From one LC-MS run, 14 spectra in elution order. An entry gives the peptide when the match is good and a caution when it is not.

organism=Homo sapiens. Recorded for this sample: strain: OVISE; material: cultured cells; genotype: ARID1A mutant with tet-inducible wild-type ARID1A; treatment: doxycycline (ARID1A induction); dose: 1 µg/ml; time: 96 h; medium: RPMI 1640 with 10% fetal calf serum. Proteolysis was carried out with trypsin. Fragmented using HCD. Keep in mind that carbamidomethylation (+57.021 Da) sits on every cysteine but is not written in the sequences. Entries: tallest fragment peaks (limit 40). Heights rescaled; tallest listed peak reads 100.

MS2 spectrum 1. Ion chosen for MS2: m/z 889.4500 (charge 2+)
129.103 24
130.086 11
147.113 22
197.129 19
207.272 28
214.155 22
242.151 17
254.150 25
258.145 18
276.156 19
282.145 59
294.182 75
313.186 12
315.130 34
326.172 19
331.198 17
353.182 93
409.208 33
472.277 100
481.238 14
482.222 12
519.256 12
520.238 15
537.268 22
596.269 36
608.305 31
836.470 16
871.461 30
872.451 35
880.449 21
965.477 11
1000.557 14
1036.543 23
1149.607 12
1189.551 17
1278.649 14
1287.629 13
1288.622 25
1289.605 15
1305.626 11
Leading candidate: QLQEELAEHQVPVEK as its M+1 isotope, probable
Peaks accounted for:
129.103 24 y1-18
130.086 11 y1-17
147.113 22 y1
197.129 19 int VP
207.272 28 ?
214.155 22 a2
242.151 17 b2
254.150 25 ?
258.145 18 y2-18
276.156 19 y2
282.145 59 ?
294.182 75 ?
313.186 12 ?
315.130 34 ?
326.172 19 int PVE
331.198 17 ?
353.182 93 b3-17
409.208 33 ?
472.277 100 y4
481.238 14 b4-18
482.222 12 b4-17
519.256 12 ?
520.238 15 ?
537.268 22 ?
596.269 36 ?
608.305 31 ?
836.470 16 y7
871.461 30 ?
872.451 35 ?
880.449 21 parent-17^2
965.477 11 ?
1000.557 14 ?
1036.543 23 y9
1149.607 12 y10
1189.551 17 b10-17
1278.649 14 y11
1287.629 13 b11-18
1288.622 25 b11-17
1289.605 15 ?
1305.626 11 b11

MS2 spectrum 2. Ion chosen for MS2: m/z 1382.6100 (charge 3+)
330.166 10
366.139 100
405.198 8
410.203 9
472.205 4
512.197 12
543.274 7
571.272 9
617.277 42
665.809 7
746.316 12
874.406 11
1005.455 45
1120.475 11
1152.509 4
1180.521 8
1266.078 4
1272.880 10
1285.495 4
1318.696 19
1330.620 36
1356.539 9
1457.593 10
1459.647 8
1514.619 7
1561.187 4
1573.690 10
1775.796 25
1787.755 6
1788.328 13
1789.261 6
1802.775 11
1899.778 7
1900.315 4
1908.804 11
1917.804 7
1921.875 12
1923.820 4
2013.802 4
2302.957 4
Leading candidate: TEVPGSPAGTEGNCQEATGPSTVDTQNEPLDMKEPDEEK as its M+1 isotope, favoured
Peaks accounted for:
330.166 10 b3
366.139 100 ?
405.198 8 y3
410.203 9 int PGSPA
472.205 4 ?
512.197 12 ?
543.274 7 a6
571.272 9 b6
617.277 42 y5
665.809 7 y11^2
746.316 12 y6
874.406 11 y7
1005.455 45 y8
1120.475 11 y9
1152.509 4 ?
1180.521 8 b13-17
1266.078 4 y23^2
1272.880 10 ?
1285.495 4 ?
1318.696 19 ?
1330.620 36 y11
1356.539 9 ?
1457.593 10 ?
1459.647 8 y12
1514.619 7 ?
1561.187 4 ?
1573.690 10 y13
1775.796 25 ?
1787.755 6 y33^2
1788.328 13 ?
1789.261 6 ?
1802.775 11 y15
1899.778 7 y36-17^2
1900.315 4 ?
1908.804 11 ?
1917.804 7 y16
1921.875 12 ?
1923.820 4 b20-17
2013.802 4 ?
2302.957 4 ?

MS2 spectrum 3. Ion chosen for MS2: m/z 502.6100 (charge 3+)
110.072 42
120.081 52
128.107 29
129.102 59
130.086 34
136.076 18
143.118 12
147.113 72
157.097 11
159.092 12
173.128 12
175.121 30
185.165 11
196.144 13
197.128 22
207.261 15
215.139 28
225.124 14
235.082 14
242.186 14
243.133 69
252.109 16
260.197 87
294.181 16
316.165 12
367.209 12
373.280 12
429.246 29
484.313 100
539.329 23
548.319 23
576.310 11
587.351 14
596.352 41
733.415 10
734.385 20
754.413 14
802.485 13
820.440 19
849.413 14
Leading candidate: QLLTMVSHGPVAPR, probable
Peaks accounted for:
110.072 42 H immonium
120.081 52 ?
128.107 29 ?
129.102 59 ?
130.086 34 ?
136.076 18 ?
143.118 12 ?
147.113 72 ?
157.097 11 ?
159.092 12 ?
173.128 12 ?
175.121 30 y1
185.165 11 ?
196.144 13 ?
197.128 22 ?
207.261 15 ?
215.139 28 ?
225.124 14 b2-17
235.082 14 ?
242.186 14 ?
243.133 69 ?
252.109 16 ?
260.197 87 ?
294.181 16 ?
316.165 12 ?
367.209 12 y7^2
373.280 12 ?
429.246 29 ?
484.313 100 ?
539.329 23 y5
548.319 23 ?
576.310 11 y11^2
587.351 14 ?
596.352 41 y6
733.415 10 y7
734.385 20 ?
754.413 14 ?
802.485 13 ?
820.440 19 y8
849.413 14 ?

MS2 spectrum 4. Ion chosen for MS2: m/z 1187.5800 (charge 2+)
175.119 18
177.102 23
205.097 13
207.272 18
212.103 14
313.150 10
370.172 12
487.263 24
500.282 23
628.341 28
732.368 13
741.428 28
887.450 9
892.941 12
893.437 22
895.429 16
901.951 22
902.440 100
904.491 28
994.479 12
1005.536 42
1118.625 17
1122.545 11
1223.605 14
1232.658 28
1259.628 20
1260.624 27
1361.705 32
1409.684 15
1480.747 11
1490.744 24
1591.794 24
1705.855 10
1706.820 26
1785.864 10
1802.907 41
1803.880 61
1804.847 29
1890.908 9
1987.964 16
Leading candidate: VSLSPSPPEAWTNLYSGTPGGTR, secure
Peaks accounted for:
175.119 18 y1
177.102 23 ?
205.097 13 ?
207.272 18 ?
212.103 14 int PGG
313.150 10 int GTPG
370.172 12 ?
487.263 24 y5
500.282 23 ?
628.341 28 ?
732.368 13 y8
741.428 28 ?
887.450 9 ?
892.941 12 ?
893.437 22 y17-18^2
895.429 16 y9
901.951 22 ?
902.440 100 y17^2
904.491 28 ?
994.479 12 y19^2
1005.536 42 ?
1118.625 17 ?
1122.545 11 y11
1223.605 14 y12
1232.658 28 ?
1259.628 20 ?
1260.624 27 ?
1361.705 32 ?
1409.684 15 y13
1480.747 11 y14
1490.744 24 ?
1591.794 24 ?
1705.855 10 ?
1706.820 26 y16
1785.864 10 y17-18
1802.907 41 ?
1803.880 61 y17
1804.847 29 ?
1890.908 9 y18
1987.964 16 y19

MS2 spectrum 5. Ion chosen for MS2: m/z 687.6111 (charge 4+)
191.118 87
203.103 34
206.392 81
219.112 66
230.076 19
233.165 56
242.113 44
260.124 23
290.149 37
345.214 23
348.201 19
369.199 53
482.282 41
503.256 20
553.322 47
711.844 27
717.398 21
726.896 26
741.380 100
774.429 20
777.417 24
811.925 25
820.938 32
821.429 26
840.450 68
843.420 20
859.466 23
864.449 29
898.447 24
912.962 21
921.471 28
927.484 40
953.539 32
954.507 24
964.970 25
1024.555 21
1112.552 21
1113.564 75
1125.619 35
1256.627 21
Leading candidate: TTGIPIHVFGTETHMTAIVGMALGHR, probable
Peaks accounted for:
191.118 87 ?
203.103 34 b2
206.392 81 ?
219.112 66 ?
230.076 19 ?
233.165 56 ?
242.113 44 b3-18
260.124 23 b3
290.149 37 ?
345.214 23 ?
348.201 19 int PIH
369.199 53 y3
482.282 41 y4
503.256 20 ?
553.322 47 y5
711.844 27 ?
717.398 21 ?
726.896 26 ?
741.380 100 y7
774.429 20 ?
777.417 24 ?
811.925 25 ?
820.938 32 ?
821.429 26 ?
840.450 68 y8
843.420 20 ?
859.466 23 ?
864.449 29 ?
898.447 24 ?
912.962 21 ?
921.471 28 ?
927.484 40 ?
953.539 32 y9
954.507 24 ?
964.970 25 y18^2
1024.555 21 ?
1112.552 21 ?
1113.564 75 ?
1125.619 35 y11
1256.627 21 ?

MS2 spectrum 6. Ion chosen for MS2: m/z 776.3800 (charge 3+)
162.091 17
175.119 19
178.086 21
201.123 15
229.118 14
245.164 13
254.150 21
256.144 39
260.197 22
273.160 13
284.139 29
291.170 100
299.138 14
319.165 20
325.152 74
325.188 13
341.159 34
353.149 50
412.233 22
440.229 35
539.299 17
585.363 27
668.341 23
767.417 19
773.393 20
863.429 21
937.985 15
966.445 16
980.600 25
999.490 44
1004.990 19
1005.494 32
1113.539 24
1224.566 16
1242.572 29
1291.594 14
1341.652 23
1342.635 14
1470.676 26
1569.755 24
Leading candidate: [Acetyl]-LYPWGVVEVENPEHNDFLK, secure
Peaks accounted for:
162.091 17 ?
175.119 19 ?
178.086 21 ?
201.123 15 ?
229.118 14 ?
245.164 13 ?
254.150 21 ?
256.144 39 ?
260.197 22 y2
273.160 13 ?
284.139 29 ?
291.170 100 a2
299.138 14 ?
319.165 20 b2
325.152 74 ?
325.188 13 ?
341.159 34 int PWG
353.149 50 ?
412.233 22 ?
440.229 35 int PWGV
539.299 17 int PWGVV
585.363 27 ?
668.341 23 int PWGVVE
767.417 19 ?
773.393 20 y6
863.429 21 y15^2
937.985 15 ?
966.445 16 ?
980.600 25 ?
999.490 44 y8
1004.990 19 y17^2
1005.494 32 y17^2 iso1
1113.539 24 y9
1224.566 16 y10-18
1242.572 29 y10
1291.594 14 ?
1341.652 23 y11
1342.635 14 ?
1470.676 26 y12
1569.755 24 y13

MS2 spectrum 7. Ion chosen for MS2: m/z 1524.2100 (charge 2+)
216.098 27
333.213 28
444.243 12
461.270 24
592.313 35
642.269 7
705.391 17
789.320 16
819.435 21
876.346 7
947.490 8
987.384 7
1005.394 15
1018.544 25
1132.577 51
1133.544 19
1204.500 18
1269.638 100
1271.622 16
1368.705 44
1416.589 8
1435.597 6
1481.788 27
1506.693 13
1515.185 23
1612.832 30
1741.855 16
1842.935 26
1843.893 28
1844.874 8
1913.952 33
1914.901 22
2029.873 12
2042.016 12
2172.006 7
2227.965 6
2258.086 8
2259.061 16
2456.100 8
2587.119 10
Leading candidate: TNISDEESEQATEMLVHNAQNLMQSVK as its M+1 isotope, probable
Peaks accounted for:
216.098 27 b2
333.213 28 y3
444.243 12 y4-17
461.270 24 y4
592.313 35 y5
642.269 7 b6-18
705.391 17 y6
789.320 16 b7
819.435 21 y7
876.346 7 b8
947.490 8 y8
987.384 7 b9-18
1005.394 15 b9
1018.544 25 y9
1132.577 51 y10
1133.544 19 ?
1204.500 18 b11
1269.638 100 y11
1271.622 16 ?
1368.705 44 y12
1416.589 8 b13-18
1435.597 6 ?
1481.788 27 y13
1506.693 13 ?
1515.185 23 parent-17^2
1612.832 30 y14
1741.855 16 y15
1842.935 26 y16
1843.893 28 ?
1844.874 8 ?
1913.952 33 y17
1914.901 22 ?
2029.873 12 ?
2042.016 12 y18
2172.006 7 ?
2227.965 6 b20
2258.086 8 y20
2259.061 16 ?
2456.100 8 ?
2587.119 10 ?

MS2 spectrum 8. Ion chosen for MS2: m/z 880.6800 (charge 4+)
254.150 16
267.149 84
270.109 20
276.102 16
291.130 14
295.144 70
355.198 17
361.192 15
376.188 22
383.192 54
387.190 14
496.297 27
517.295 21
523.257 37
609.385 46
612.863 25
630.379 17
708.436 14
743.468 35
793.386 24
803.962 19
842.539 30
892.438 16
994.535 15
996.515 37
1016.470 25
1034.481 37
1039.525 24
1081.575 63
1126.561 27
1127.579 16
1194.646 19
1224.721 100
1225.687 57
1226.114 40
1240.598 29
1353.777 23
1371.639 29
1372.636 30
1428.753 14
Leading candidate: FFLDIASDCPTSDAVNHSLSFISDGNVLALHR as its M+1 isotope, uncertain / FFLDIASDCPTSDAVN[Deamidated]HSLSFISDGNVLALHR, uncertain
Peaks accounted for for the leading candidate:
254.150 16 ?
267.149 84 a2
270.109 20 ?
276.102 16 ?
291.130 14 ?
295.144 70 b2
355.198 17 ?
361.192 15 y10^3
376.188 22 int FLD
383.192 54 ?
387.190 14 ?
496.297 27 y4
517.295 21 ?
523.257 37 b4
609.385 46 y5
612.863 25 ?
630.379 17 ?
708.436 14 ?
743.468 35 ?
793.386 24 ?
803.962 19 ?
842.539 30 ?
892.438 16 ?
994.535 15 y9
996.515 37 ?
1016.470 25 ?
1034.481 37 ?
1039.525 24 ?
1081.575 63 y10
1126.561 27 y21^2
1127.579 16 ?
1194.646 19 y11
1224.721 100 ?
1225.687 57 ?
1226.114 40 ?
1240.598 29 ?
1353.777 23 ?
1371.639 29 ?
1372.636 30 ?
1428.753 14 y13

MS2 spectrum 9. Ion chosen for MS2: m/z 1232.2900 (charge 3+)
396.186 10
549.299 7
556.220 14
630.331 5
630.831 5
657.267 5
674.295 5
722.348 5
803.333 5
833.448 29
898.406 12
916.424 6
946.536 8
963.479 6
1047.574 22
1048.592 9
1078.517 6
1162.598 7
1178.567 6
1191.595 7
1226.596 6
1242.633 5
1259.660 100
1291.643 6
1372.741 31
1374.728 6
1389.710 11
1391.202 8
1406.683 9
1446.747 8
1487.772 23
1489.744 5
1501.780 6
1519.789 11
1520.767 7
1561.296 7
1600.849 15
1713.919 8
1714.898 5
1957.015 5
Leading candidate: EIGNCTQITNLDLQHNELLDLPDTIGNLSSLSR as its M+1 isotope, uncertain / EIGNCTQITNLDLQ[Deamidated]HNELLDLPDTIGNLSSLSR, outside chance / EIGNCTQITN[Deamidated]LDLQHNELLDLPDTIGNLSSLSR, outside chance
Peaks accounted for for the leading candidate:
396.186 10 b4-18
549.299 7 y5
556.220 14 b5-18
630.331 5 y12^2
630.831 5 y12^2 iso1
657.267 5 b6-18
674.295 5 ?
722.348 5 ?
803.333 5 b7
833.448 29 y8
898.406 12 b8-18
916.424 6 b8
946.536 8 y9
963.479 6 ?
1047.574 22 y10
1048.592 9 ?
1078.517 6 ?
1162.598 7 y11
1178.567 6 ?
1191.595 7 ?
1226.596 6 b11-18
1242.633 5 y12-17
1259.660 100 y12
1291.643 6 ?
1372.741 31 y13
1374.728 6 ?
1389.710 11 y25^2
1391.202 8 ?
1406.683 9 ?
1446.747 8 ?
1487.772 23 y14
1489.744 5 ?
1501.780 6 y27-17^2
1519.789 11 ?
1520.767 7 ?
1561.296 7 ?
1600.849 15 y15
1713.919 8 y16
1714.898 5 ?
1957.015 5 y18

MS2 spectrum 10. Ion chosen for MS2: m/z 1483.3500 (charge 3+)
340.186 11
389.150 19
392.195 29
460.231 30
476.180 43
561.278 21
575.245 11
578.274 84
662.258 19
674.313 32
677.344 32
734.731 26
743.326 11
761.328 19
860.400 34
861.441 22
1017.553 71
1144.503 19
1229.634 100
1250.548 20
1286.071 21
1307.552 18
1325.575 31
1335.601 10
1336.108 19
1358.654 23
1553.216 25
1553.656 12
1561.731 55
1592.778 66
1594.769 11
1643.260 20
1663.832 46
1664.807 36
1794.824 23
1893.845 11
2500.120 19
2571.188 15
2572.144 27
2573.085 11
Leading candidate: VVSCLDWSSQYPELLVASYNNNEDAPHEPDGVALVWNMK as its M+1 isotope, probable
Peaks accounted for:
340.186 11 int PEL
389.150 19 int CLD
392.195 29 y3
460.231 30 ?
476.180 43 int SCLD
561.278 21 ?
575.245 11 ?
578.274 84 y4
662.258 19 ?
674.313 32 b6
677.344 32 y5
734.731 26 ?
743.326 11 ?
761.328 19 ?
860.400 34 b7
861.441 22 ?
1017.553 71 y9
1144.503 19 b10-18
1229.634 100 y11
1250.548 20 y22^2
1286.071 21 y23^2
1307.552 18 b11-18
1325.575 31 b11
1335.601 10 y24^2
1336.108 19 y24^2 iso1
1358.654 23 y12
1553.216 25 y28-17^2
1553.656 12 ?
1561.731 55 y28^2
1592.778 66 y14
1594.769 11 ?
1643.260 20 y29^2
1663.832 46 y15
1664.807 36 ?
1794.824 23 ?
1893.845 11 ?
2500.120 19 y22
2571.188 15 y23
2572.144 27 ?
2573.085 11 ?

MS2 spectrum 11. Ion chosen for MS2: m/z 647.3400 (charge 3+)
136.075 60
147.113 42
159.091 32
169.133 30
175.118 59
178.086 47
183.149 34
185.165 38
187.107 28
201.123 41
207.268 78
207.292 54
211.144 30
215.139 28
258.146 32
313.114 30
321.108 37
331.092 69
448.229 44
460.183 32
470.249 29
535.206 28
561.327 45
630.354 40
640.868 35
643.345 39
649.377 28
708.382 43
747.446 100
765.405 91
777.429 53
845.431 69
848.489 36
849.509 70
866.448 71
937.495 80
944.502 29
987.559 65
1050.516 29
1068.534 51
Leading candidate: LSTAQSAVLMATGFIWSR as its M+1 isotope, favoured / LSTAQ[Deamidated]SAVLMATGFIWSR, outside chance
Peaks accounted for for the leading candidate:
136.075 60 ?
147.113 42 ?
159.091 32 W immonium
169.133 30 ?
175.118 59 y1
178.086 47 ?
183.149 34 ?
185.165 38 ?
187.107 28 ?
201.123 41 b2
207.268 78 ?
207.292 54 ?
211.144 30 ?
215.139 28 ?
258.146 32 int SAV
313.114 30 ?
321.108 37 ?
331.092 69 ?
448.229 44 y3
460.183 32 ?
470.249 29 ?
535.206 28 ?
561.327 45 ?
630.354 40 ?
640.868 35 ?
643.345 39 ?
649.377 28 ?
708.382 43 y5
747.446 100 ?
765.405 91 y6
777.429 53 ?
845.431 69 ?
848.489 36 ?
849.509 70 ?
866.448 71 y7
937.495 80 y8
944.502 29 ?
987.559 65 ?
1050.516 29 y9-18
1068.534 51 y9

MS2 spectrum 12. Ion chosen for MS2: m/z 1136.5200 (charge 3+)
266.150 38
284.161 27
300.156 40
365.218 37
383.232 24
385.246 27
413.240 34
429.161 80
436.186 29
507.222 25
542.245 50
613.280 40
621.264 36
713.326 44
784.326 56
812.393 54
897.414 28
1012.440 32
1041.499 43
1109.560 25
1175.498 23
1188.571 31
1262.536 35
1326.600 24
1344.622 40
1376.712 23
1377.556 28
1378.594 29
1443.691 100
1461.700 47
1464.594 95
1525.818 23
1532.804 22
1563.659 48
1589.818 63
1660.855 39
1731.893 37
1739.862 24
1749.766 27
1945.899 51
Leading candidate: DAFEHIVTQFSSVPVSVVSDSYDIYNACEK as its M+1 isotope, probable
Peaks accounted for:
266.150 38 int SVP-18
284.161 27 int SVP
300.156 40 ?
365.218 37 ?
383.232 24 ?
385.246 27 int VSVV
413.240 34 ?
429.161 80 ?
436.186 29 y3
507.222 25 y4
542.245 50 ?
613.280 40 ?
621.264 36 y5
713.326 44 b6
784.326 56 y6
812.393 54 b7
897.414 28 y7
1012.440 32 y8
1041.499 43 b9
1109.560 25 ?
1175.498 23 y9
1188.571 31 b10
1262.536 35 y10
1326.600 24 ?
1344.622 40 b12-18
1376.712 23 ?
1377.556 28 y11
1378.594 29 ?
1443.691 100 b13-18
1461.700 47 b13
1464.594 95 y12
1525.818 23 ?
1532.804 22 ?
1563.659 48 y13
1589.818 63 ?
1660.855 39 ?
1731.893 37 ?
1739.862 24 ?
1749.766 27 y15
1945.899 51 y17

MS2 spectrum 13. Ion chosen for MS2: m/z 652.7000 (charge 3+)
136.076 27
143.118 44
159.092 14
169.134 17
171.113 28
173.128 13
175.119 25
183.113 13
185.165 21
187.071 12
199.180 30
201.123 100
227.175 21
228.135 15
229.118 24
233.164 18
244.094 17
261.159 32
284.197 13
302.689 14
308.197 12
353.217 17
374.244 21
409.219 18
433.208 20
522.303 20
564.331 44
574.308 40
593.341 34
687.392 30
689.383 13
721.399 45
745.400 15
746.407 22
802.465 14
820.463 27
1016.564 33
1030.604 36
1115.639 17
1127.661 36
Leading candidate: GILSITDQPPLVQAIFSR as its M+1 isotope, uncertain / GILSITDQ[Deamidated]PPLVQAIFSR, outside chance
Peaks accounted for for the leading candidate:
136.076 27 ?
143.118 44 a2
159.092 14 ?
169.134 17 ?
171.113 28 b2
173.128 13 ?
175.119 25 y1
183.113 13 ?
185.165 21 ?
187.071 12 ?
199.180 30 ?
201.123 100 ?
227.175 21 ?
228.135 15 ?
229.118 24 ?
233.164 18 ?
244.094 17 ?
261.159 32 ?
284.197 13 b3
302.689 14 ?
308.197 12 int PPL
353.217 17 b4-18
374.244 21 ?
409.219 18 y3
433.208 20 ?
522.303 20 y4
564.331 44 y10^2
574.308 40 ?
593.341 34 y5
687.392 30 ?
689.383 13 ?
721.399 45 y6
745.400 15 ?
746.407 22 ?
802.465 14 y7-18
820.463 27 y7
1016.564 33 ?
1030.604 36 y9
1115.639 17 ?
1127.661 36 y10

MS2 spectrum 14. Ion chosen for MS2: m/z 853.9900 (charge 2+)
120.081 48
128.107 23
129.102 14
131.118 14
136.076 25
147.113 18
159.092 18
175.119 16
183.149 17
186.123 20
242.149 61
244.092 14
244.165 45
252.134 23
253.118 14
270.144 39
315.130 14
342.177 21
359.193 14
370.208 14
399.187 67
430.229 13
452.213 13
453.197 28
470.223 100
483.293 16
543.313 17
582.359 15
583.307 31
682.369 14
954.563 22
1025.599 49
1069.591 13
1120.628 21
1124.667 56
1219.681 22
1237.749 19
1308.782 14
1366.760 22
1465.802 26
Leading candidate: [Acetyl]-INEAIVAVQAIIADPK, secure
Peaks accounted for:
120.081 48 ?
128.107 23 a1
129.102 14 y1-18
131.118 14 ?
136.076 25 ?
147.113 18 y1
159.092 18 ?
175.119 16 ?
183.149 17 ?
186.123 20 ?
242.149 61 a2
244.092 14 int NE
244.165 45 y2
252.134 23 b2-18
253.118 14 b2-17
270.144 39 b2
315.130 14 int NEA
342.177 21 ?
359.193 14 y3
370.208 14 int AVQA
399.187 67 b3
430.229 13 y4
452.213 13 b4-18
453.197 28 b4-17
470.223 100 b4
483.293 16 ?
543.313 17 y5
582.359 15 ?
583.307 31 b5
682.369 14 ?
954.563 22 y9
1025.599 49 y10
1069.591 13 ?
1120.628 21 ?
1124.667 56 y11
1219.681 22 ?
1237.749 19 y12
1308.782 14 y13
1366.760 22 ?
1465.802 26 ?